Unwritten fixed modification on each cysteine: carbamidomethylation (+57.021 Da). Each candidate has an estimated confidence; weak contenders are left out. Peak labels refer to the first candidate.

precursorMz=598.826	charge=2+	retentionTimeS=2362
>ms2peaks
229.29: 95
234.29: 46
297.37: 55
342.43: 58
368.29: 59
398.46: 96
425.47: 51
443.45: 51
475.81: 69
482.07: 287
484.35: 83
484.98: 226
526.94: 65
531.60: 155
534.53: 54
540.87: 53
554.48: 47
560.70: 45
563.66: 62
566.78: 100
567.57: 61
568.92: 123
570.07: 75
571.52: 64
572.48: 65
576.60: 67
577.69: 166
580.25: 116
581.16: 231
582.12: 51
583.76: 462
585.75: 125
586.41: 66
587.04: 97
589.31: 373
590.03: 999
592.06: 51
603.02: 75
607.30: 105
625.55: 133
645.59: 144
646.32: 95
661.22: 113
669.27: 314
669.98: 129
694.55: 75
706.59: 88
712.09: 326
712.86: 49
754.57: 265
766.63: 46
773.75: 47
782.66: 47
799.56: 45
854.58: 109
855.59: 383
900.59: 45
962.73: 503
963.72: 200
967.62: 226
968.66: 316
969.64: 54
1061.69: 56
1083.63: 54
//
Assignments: 297.37 -> y3 +GSK(+6), 398.46 -> y4 +T, 625.55 -> y6 +NL, 754.57 -> y7 +E, 855.59 -> y8 +T, 968.66 -> y9 +L, 484.98 -> y9++, 1083.63 -> y10 +D, 229.29 -> b2 +LD, 342.43 -> b3 +L, 443.45 -> b4 +T, 572.48 -> b5 +E, 799.56 -> b7 +NL, 900.59 -> b8 +T, 425.47 -> b4-H2O, 554.48 -> b5-H2O, 782.66 -> b7-NH3, 590.03 -> p-H2O++, 969.64 -> y9 isotope
Likeliest peptide: LDLTENLTGSK(+6) (very high)
Modified residues: a heavy SILAC label on K11
Molecular formula: C44[13C]6H87N13O20
Calculated monoisotopic mass: 1195.6392 Da
Bonds covered: 7 of 10
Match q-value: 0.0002
From protein: Proliferation marker protein Ki-67 (MKI67, P46013)
Taxon: Homo sapiens
Precursor neutral mass: 1195.637 Da
Stretches of unproven order: N6-L7, G9-K11

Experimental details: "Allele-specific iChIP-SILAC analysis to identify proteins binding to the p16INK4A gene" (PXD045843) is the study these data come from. Material from Homo sapiens was analysed. Sample conditions: strain: HCT116; material: cells; treatment: anti-FLAG immunoprecipitation (iChIP of p16INK4A locus). Proteolysis: trypsin. Tandem mass spectra were obtained on LTQ Orbitrap Velos by means of CID fragmentation. Expect fragment mass errors of up to 0.5 m/z.